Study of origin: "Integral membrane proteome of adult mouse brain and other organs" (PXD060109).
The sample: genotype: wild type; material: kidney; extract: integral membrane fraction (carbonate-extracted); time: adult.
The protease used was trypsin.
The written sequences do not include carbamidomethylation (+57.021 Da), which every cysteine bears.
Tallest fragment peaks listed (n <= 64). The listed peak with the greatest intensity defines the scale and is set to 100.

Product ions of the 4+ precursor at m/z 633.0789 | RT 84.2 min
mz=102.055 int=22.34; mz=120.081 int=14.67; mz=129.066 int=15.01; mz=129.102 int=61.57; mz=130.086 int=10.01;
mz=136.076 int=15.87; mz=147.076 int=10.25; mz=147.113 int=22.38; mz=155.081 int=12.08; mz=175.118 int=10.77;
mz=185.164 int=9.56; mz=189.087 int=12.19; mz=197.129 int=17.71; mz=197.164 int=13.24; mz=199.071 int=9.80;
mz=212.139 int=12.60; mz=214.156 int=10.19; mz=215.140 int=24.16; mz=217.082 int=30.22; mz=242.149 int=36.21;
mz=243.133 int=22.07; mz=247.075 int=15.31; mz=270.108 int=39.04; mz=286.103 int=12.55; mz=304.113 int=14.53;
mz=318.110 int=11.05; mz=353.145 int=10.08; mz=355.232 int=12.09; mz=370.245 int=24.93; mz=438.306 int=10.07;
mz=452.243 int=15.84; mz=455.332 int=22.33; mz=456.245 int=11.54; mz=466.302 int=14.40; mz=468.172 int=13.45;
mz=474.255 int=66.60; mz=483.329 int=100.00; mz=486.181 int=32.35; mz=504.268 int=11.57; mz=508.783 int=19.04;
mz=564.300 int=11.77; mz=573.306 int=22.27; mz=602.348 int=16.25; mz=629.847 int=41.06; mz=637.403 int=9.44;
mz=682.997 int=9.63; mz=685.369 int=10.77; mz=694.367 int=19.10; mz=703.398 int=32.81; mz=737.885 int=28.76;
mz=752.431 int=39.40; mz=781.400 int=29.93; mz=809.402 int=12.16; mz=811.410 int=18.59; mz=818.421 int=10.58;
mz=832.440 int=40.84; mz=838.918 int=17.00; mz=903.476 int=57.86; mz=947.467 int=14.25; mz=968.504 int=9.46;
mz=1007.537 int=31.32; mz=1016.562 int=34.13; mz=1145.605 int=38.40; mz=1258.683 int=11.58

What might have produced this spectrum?
KLQIPGDTDSSEIELAETKPTEK
Certainty: confident
Alternatives: -

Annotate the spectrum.
147.113 (y(1)), 474.255 (y(4)), 602.348 (y(5)), 703.398 (y(6)), 832.440 (y(7)), 903.476 (y(8)), 452.243 (y(8)²⁺), 1016.562 (y(9)), 508.783 (y(9)²⁺), 1145.605 (y(10)), 573.306 (y(10)²⁺), 1258.683 (y(11)), 629.847 (y(11)²⁺), 694.367 (y(12)²⁺), 737.885 (y(13)²⁺), 781.400 (y(14)²⁺), 838.918 (y(15)²⁺), 682.997 (y(19)³⁺), 370.245 (b(3)), 483.329 (b(4)), 637.403 (b(6)), 752.431 (b(7)), 968.504 (b(9)), 129.102 (y(1)-H2O), 130.086 (y(1)-NH3), 456.245 (y(4)-H2O), 564.300 (y(10)-H2O²⁺), 685.369 (y(12)-H2O²⁺), 466.302 (b(4)-NH3), 455.332 (a(4)), 155.081 (internal PG), 189.087 (internal DT-CO), 199.071 (internal DT-H2O), 214.156 (internal LQ-CO), 215.140 (internal EI-CO), 217.082 (internal DT), 242.149 (internal LQ), 243.133 (internal EI), 270.108 (internal PGD), 286.103 (internal TDS-H2O), 304.113 (internal TDS), 355.232 (internal LQI), 486.181 (internal PGDTD), 102.055 (imm(E))